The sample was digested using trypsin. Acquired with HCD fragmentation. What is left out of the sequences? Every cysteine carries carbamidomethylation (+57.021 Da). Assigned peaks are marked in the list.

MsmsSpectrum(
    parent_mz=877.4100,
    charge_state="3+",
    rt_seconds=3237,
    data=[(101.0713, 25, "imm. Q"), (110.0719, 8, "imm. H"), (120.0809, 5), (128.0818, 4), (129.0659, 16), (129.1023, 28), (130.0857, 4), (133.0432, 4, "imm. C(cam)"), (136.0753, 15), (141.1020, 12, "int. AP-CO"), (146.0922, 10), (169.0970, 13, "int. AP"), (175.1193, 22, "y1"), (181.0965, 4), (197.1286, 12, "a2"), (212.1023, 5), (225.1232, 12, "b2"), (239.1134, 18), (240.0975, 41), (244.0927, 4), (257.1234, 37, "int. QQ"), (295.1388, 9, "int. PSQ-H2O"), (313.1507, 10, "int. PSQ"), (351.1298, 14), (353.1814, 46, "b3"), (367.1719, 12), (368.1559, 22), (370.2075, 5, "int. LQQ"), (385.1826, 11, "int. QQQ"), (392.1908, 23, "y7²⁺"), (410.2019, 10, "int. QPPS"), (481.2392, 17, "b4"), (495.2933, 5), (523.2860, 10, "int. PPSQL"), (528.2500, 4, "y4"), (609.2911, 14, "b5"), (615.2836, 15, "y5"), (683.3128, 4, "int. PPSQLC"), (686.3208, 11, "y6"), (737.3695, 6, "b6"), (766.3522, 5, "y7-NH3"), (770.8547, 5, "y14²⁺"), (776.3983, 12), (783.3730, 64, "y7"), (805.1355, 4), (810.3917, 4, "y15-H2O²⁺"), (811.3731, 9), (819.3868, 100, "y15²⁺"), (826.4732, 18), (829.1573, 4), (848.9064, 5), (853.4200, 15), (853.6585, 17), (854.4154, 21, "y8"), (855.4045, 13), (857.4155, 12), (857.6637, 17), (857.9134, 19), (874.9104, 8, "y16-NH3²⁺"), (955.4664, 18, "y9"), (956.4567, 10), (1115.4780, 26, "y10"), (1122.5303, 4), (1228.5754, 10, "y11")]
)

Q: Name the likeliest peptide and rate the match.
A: [Gln->pyro-Glu]-QLQQQQQQPPSQLCTAPASSHER (prob. 0.90)

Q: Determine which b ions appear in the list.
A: b2, b3, b4, b5 and b6.

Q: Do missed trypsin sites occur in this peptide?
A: The peptide contains none.

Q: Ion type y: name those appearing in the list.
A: y1, y4, y5, y6, y7, y8, y9, y10, y11, y14 and y15.

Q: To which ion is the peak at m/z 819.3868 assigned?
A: The ion at m/z 819.3868 is y15²⁺, corresponding to the last 15 residues (PPSQLCTAPASSHER), charge 2+.